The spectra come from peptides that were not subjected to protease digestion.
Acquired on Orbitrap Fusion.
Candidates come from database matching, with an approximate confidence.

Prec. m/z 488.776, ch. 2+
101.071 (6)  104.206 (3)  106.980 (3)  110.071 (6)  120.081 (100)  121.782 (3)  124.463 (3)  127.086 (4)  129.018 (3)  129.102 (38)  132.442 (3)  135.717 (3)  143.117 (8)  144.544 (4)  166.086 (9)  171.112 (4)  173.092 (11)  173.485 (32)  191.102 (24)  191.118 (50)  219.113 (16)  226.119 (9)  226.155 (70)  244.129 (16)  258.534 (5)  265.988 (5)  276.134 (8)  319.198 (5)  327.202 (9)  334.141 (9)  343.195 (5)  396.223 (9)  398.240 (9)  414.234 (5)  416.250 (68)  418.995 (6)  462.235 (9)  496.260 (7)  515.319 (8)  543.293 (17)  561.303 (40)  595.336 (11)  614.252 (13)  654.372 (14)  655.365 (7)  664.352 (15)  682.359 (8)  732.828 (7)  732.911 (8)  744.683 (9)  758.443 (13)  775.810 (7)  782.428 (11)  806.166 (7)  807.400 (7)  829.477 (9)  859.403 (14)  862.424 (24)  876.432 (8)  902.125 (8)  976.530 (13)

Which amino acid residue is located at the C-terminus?
Alanine (A).

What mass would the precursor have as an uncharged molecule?
975.537 Da, found by subtracting 1.00728 from the m/z and multiplying the difference by 2.

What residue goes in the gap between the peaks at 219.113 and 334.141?
The two peaks differ by 115.028; this matches aspartate (D), residue mass 115.027.

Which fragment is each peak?
mz,ion
191.102,y2+ +TA
319.198,y3+ +K
416.250,y4+ +P
515.319,y5+ +V
758.443,y7+ +DK
829.477,y8+ +A
219.113,b2+ +FA
334.141,b3+ +D
462.235,b4+ +K
561.303,b5+ +V
173.092,y2-H2O+
398.240,y4-H2O+
543.293,b5-H2O+
191.118,a2+
226.155,int PK
244.129,int DK
327.202,int PKT
343.195,int DKV
414.234,int ADKV
120.081,immonium F

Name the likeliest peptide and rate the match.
{"FADKVPKTA": 0.99}

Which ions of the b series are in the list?
b2, b3, b4 and b5.

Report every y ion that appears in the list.
y2, y3, y4, y5, y7 and y8.

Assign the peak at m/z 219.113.
The ion b2+ gives the peak at m/z 219.113; it corresponds to the first 2 residues (FA), charge 1+.